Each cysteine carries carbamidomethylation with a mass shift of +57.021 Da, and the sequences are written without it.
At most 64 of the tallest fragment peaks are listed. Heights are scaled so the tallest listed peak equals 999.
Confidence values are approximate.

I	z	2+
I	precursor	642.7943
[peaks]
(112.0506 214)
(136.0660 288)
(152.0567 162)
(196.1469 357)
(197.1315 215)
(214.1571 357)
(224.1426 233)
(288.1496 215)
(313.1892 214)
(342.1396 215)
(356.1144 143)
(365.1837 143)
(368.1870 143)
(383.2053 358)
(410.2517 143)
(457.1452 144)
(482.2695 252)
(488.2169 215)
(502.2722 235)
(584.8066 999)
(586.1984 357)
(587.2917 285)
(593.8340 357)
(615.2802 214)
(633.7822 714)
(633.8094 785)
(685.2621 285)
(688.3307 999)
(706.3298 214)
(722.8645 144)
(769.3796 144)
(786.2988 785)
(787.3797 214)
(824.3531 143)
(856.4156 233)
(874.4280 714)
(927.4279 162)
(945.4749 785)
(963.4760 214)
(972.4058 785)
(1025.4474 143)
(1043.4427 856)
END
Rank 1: QLASVTVEDS(ph)R
Confidence: 99%
Modifications: phosphorylation on S10
Chemical formula: C49H86N15O23P
Theoretical neutral mass: 1283.5759 Da
Precursor error: -1.4 ppm
Matched intensity: 54%
Backbone bonds with an ion: 6 of 10
Species: Escherichia coli
Precursor neutral mass: 1283.574 Da
Matched peaks: 457.1452 is y(3), 586.1984 is y(4), 685.2621 is y(5), 786.2988 is y(6), 972.4058 is y(8), 1043.4427 is y(9), 313.1892 is b(3), 488.2169 is y(4)-98, 688.3307 is y(6)-98, 787.3797 is y(7)-98, 874.4280 is y(8)-98, 945.4749 is y(9)-98, 1025.4474 is y(9)-18, 224.1426 is b(2)-18, 482.2695 is b(5)-17, 214.1571 is a(2), 633.7822 is p-18^2

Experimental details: The biological source of the sample is Escherichia coli. Conditions of this sample: extract: phosphopeptide enrichment. Digest: trypsin. Instrument: TripleTOF 5600.